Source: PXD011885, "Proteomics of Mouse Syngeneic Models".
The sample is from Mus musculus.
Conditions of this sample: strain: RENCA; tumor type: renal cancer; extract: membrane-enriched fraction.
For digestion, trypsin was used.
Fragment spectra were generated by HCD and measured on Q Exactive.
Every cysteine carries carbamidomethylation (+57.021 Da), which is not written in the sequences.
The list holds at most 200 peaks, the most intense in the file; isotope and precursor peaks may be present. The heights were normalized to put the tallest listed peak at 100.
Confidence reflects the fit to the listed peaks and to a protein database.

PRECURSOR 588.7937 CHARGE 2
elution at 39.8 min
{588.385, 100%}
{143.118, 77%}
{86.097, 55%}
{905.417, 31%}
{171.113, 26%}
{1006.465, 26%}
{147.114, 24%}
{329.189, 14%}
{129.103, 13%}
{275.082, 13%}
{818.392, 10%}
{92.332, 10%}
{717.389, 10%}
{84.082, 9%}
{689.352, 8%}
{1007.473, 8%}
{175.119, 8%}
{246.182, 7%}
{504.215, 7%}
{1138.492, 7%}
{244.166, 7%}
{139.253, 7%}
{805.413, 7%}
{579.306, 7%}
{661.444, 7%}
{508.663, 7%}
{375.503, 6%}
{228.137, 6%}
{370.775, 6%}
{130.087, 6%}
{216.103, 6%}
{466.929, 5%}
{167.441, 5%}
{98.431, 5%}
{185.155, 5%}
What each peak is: 84.08 -> K-NH3 immonium; 86.10 -> L/I immonium; 129.10 -> y1-H2O; 130.09 -> y1-NH3; 143.12 -> a2; 147.11 -> y1; 171.11 -> b2; 244.17 -> a3; 246.18 -> y2; 689.35 -> y6; 818.39 -> y7; 905.42 -> y8; 1006.47 -> y9; 1007.47 -> y9+i
Top hit: GITSENEAEVK - 0.99
PTMs: none
Monoisotopic mass: 1175.5670 Da
Precursor mass error: +5.0 ppm
Backbone bonds with an ion: 6 of 10
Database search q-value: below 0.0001
Protein match: Wolframin (Wfs1, P56695)
Location: 155-165
Species: Mus musculus